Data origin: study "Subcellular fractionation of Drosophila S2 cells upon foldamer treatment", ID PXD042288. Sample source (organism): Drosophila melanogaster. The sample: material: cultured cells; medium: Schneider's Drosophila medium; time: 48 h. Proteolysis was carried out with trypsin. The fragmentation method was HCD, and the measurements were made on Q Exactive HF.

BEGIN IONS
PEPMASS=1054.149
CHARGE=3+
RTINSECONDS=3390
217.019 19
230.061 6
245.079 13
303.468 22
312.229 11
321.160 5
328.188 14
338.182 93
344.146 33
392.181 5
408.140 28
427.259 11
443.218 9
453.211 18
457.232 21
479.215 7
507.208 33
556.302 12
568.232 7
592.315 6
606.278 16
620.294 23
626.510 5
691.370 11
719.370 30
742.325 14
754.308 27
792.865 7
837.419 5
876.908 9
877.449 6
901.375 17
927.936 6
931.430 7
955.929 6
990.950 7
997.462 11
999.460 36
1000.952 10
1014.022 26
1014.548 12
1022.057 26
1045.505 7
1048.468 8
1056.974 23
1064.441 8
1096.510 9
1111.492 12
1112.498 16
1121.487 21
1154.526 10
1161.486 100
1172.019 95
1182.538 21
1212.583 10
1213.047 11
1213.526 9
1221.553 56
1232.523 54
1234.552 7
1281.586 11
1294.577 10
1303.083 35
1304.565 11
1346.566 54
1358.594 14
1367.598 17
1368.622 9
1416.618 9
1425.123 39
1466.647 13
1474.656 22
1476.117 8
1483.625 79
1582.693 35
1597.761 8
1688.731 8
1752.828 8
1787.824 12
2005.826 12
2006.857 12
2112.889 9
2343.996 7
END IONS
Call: VLVDEYVTEDSGTGIVHNAPYFGEDDYR
ID confidence: confident
Alternatives: nothing close
Elemental formula: C140H202N34O50
Explained intensity: 73%
Bond coverage: 22 of 27
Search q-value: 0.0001
From protein: Isoleucine--tRNA ligase, cytoplasmic (IleRS, Q8MSW0)
Organism: Drosophila melanogaster
Neutral mass: 3159.425 Da
Stretches of unproven order: V1-L2, G12-T13, G14-I15, G23-E24, Y27-R28
Annotation: int DE at 245.079; b3 at 312.229; y2-NH3 at 321.160; int LVD at 328.188; y2 at 338.182; int VDE at 344.146; int DEY at 408.140; b4 at 427.259; y3 at 453.211; int LVDE at 457.232; int VDEY at 507.208; b5 at 556.302; y4 at 568.232; a6 at 691.370; b6 at 719.370; y12++ at 742.325; y6 at 754.308; y15++ at 876.908; y7 at 901.375; y17++ at 955.929; y18-NH3++ at 990.950; y18++ at 999.460; prec-NH3+++ at 1048.468; y19++ at 1056.974; y8 at 1064.441; y20-H2O++ at 1112.498; y20++ at 1121.487; y9 at 1161.486; y21++ at 1172.019; y22-NH3++ at 1213.047; y22++ at 1221.553; y10 at 1232.523; y23-NH3++ at 1294.577; y23++ at 1303.083; y11 at 1346.566; y24-H2O++ at 1358.594; y24++ at 1367.598; y25-NH3++ at 1416.618; y25++ at 1425.123; y26++ at 1474.656; y12 at 1483.625; y13 at 1582.693; y15 at 1752.828; y19 at 2112.889